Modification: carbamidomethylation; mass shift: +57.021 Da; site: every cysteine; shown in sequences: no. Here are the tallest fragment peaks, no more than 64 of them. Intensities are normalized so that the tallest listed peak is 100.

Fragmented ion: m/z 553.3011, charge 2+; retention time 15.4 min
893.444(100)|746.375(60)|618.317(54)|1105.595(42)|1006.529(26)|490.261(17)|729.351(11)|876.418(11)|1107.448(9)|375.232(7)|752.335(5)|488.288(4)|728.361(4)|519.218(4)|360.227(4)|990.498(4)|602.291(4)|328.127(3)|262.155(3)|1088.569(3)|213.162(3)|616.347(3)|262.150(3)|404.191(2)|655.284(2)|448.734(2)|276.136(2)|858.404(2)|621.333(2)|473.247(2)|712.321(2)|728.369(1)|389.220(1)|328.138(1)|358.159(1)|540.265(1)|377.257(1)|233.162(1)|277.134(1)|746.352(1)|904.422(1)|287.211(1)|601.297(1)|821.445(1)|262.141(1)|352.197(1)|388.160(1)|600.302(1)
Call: VLFQQDLSR
Reliability: uncertain
Alternative assignments: VLFQQDISR, outside chance
Observed mass: 1104.588 Da
Fragment assignments (top candidate): b2 213.162, y2 262.150, int. FQ 276.136, b3 360.227, y3 375.232, int. LFQ 389.220, int. FQQ 404.191, b4 488.288, y4 490.261, int. FQQD 519.218, y5-H2O 600.302, y5-NH3 601.297, b5 616.347, y5 618.317, y6-H2O 728.369, y6-NH3 729.351, y6 746.375, y7-NH3 876.418, y7 893.444, y8 1006.529, p 1105.595

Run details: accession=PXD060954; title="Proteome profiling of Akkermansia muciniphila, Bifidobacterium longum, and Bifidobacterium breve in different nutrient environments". Sample origin: Akkermansia muciniphila ATCC BAA-835. The study asks how glycans shape growth and protein expression of Akkermansia muciniphila, Bifidobacterium breve and Bifidobacterium longum in monoculture and pairwise co-culture. Cultures were grown anaerobically for 24 h in BHI base medium alone or with glucose + N-acetylglucosamine, mucin or arabinoxylan, with three biological replicates each, and analysed by label-free proteomics. Sample conditions: strain: ATCC BAA-835; treatment: monoculture; medium: BHI base medium; material: cell pellet; time: 24 h. Proteins were cut into peptides with trypsin. Instrument of acquisition: timsTOF Pro.